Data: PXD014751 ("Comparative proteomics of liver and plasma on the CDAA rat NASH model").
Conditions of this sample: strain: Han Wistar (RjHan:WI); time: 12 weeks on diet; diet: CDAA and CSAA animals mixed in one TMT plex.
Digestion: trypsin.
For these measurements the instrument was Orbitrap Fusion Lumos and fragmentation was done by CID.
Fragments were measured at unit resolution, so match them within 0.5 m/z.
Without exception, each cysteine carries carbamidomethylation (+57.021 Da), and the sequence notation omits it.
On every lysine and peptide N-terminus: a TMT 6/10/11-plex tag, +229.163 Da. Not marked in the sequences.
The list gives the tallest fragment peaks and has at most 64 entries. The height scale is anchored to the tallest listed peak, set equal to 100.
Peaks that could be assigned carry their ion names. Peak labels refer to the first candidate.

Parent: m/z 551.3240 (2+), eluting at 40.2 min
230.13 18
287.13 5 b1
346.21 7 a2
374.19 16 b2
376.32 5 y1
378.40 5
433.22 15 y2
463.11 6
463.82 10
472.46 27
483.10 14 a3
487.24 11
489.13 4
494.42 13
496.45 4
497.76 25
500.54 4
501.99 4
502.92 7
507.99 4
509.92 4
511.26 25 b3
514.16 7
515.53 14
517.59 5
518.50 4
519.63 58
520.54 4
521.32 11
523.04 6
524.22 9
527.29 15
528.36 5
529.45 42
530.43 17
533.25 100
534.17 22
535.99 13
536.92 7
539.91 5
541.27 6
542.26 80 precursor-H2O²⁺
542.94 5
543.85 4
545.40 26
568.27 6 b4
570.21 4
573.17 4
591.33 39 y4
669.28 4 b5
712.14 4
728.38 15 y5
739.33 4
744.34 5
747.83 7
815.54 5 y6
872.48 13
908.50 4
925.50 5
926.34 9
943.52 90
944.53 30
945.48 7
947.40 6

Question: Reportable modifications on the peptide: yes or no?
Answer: No.

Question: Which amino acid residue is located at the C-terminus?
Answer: Lysine [K].

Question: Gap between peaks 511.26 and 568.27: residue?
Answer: The residue mass of glycine (G) is 57.02, which matches the gap of 57.01.

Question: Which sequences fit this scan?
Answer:
1. GSHGTGK: 0.99

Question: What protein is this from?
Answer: ATP-dependent 6-phosphofructokinase, platelet type (Pfkp, P47860), residues 703 to 709.

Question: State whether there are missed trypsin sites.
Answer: No, none.